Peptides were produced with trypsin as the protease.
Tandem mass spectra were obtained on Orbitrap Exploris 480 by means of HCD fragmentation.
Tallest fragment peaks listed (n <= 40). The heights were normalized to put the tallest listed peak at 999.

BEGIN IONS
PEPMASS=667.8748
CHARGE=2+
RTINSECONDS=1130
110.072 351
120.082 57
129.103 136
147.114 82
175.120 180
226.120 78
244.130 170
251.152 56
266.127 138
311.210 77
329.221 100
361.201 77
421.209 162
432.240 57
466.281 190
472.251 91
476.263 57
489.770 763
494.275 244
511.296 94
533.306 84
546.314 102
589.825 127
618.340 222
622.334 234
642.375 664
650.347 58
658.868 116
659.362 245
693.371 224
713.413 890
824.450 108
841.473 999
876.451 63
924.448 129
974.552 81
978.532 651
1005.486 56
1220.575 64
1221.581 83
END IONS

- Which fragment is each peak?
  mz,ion
110.072,immonium H
129.103,a2
175.120,y1
226.120,b3-H2O
244.130,b3
251.152,int IH
266.127,int HQ
361.201,y2
432.240,y3
466.281,a5
476.263,b5-H2O
489.770,y8²⁺
494.275,b5
546.314,y9²⁺
589.825,y10²⁺
618.340,y11²⁺
622.334,b6
642.375,y5
658.868,parent-H2O²⁺
659.362,parent-NH3²⁺
693.371,b7
713.413,y6
824.450,y7-NH3
841.473,y7
974.552,b10
978.532,y8

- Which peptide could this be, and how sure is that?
  1. VGSIHQAPLAWR, very high
Further peaks fit a co-eluting peptide: IGGTEDDISVTAR, 2+, precursor 667.34. Ions: y5 533.306, y8 876.451, y9 1005.486, y12 1220.575